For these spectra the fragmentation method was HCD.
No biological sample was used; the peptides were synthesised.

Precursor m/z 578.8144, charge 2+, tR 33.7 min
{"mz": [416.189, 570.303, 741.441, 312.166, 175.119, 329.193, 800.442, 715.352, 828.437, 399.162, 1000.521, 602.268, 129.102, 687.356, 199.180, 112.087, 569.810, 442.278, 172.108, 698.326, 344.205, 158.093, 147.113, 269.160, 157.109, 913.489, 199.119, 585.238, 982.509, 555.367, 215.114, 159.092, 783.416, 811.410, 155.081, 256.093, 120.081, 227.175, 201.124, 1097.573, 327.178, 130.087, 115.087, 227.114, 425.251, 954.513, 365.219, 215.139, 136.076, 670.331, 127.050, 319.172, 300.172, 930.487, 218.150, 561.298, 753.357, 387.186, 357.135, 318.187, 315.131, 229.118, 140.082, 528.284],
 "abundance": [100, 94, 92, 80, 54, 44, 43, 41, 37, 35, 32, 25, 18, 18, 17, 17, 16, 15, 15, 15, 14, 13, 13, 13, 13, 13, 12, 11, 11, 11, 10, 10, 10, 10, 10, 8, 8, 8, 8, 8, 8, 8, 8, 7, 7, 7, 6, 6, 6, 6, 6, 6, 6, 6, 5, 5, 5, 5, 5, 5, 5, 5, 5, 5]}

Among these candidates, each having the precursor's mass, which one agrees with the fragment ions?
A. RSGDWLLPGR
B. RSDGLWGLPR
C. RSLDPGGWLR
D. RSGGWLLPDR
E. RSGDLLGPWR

Option: A; peptide: RSGDWLLPGR.

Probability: 99%
Peak labels:
175.119,y1
329.193,y3
442.278,y4
555.367,y5
741.441,y6
913.489,y8
1000.521,y9
416.189,b4
602.268,b5
715.352,b6
828.437,b7
982.509,b9
157.109,y1-H2O
158.093,y1-NH3
215.114,y2-NH3
312.166,y3-NH3
425.251,y4-NH3
227.114,b2-NH3
399.162,b4-NH3
585.238,b5-NH3
698.326,b6-NH3
811.410,b7-NH3
687.356,a6
800.442,a7
954.513,a9
569.810,prec-H2O(2+)
570.303,prec-NH3(2+)
155.081,int PG
199.180,int LL-CO
227.175,int LL
300.172,int WL
528.284,int DWLL
112.087,imm(R-NH3)
159.092,imm(W)